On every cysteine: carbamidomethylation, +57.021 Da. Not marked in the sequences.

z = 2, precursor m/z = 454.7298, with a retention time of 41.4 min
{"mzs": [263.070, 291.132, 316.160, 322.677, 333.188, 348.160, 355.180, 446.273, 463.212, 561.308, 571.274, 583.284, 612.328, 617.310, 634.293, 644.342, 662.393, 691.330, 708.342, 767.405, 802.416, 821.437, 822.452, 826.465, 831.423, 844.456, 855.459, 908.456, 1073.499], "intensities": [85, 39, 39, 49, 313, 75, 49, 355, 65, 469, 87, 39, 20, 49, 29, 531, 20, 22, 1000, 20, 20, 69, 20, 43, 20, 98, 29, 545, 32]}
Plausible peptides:
- SLM(ox)DIGTR: 98%
Modified residues: oxidation on M3 | Chemical formula: C36H65N11O14S | Monoisotopic mass: 907.4433 Da | Share of listed intensity explained: 81% | Bond coverage: 4 of 7 | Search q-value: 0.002 | Protein match: Long-chain specific acyl-CoA dehydrogenase, mitochondrial (acadl.L, Q6DDM7) | Neutral mass: 907.445 Da | Order not shown by the fragments: S1-L2, G6-R8
Annotation: 333.188 is y3 +GTR, 446.273 is y4 +I, 561.308 is y5 +D, 708.342 is y6 +M(ox), 348.160 is b3 +SLM(ox), 316.160 is y3-NH3, 644.342 is y6-CH4SO, 908.456 is prec, 263.070 is M(ox)D internal

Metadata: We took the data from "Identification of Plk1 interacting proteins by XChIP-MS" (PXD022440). Sample from Xenopus laevis. The proteins were cleaved with trypsin. The experiment used TripleTOF 4600 as its mass spectrometer.